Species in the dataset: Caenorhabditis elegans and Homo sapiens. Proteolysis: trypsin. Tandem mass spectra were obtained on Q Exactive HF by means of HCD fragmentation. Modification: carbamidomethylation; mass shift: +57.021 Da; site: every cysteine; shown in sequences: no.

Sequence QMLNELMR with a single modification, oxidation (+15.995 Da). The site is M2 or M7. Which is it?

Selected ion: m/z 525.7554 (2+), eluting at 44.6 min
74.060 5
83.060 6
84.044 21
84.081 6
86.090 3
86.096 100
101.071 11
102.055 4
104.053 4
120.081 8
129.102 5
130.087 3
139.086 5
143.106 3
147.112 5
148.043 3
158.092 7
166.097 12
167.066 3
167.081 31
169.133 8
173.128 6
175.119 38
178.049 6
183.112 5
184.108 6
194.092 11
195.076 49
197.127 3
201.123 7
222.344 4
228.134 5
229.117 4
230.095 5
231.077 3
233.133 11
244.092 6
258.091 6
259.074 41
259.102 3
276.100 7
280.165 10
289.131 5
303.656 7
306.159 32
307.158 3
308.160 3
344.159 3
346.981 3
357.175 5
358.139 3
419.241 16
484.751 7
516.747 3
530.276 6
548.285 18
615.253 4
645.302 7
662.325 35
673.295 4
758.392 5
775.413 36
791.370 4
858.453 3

The peptide is QM[Oxidation]LNELMR; the site is M2. Looking at y2 at 306.159, y5 at 662.325 and y6 at 775.413, the match is with M2, not with M7.

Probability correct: 99%
Fragment matches: 175.119 = y1 +R, 306.159 = y2 +M, 419.241 = y3 +L, 548.285 = y4 +E, 662.325 = y5 +N, 775.413 = y6 +L, 276.100 = b2 +QM[Oxidation], 158.092 = y1-NH3, 289.131 = y2-NH3, 530.276 = y4-H2O, 645.302 = y5-NH3, 758.392 = y6-NH3, 858.453 = y7-CH4SO, 258.091 = b2-H2O, 259.074 = b2-NH3, 101.071 = a1, 516.747 = prec-H2O(2+), 228.134 = int(LN), 244.092 = int(NE), 357.175 = int(LNE), 84.044 = imm(E-H2O), 86.096 = imm(L/I), 102.055 = imm(E), 104.053 = imm(M)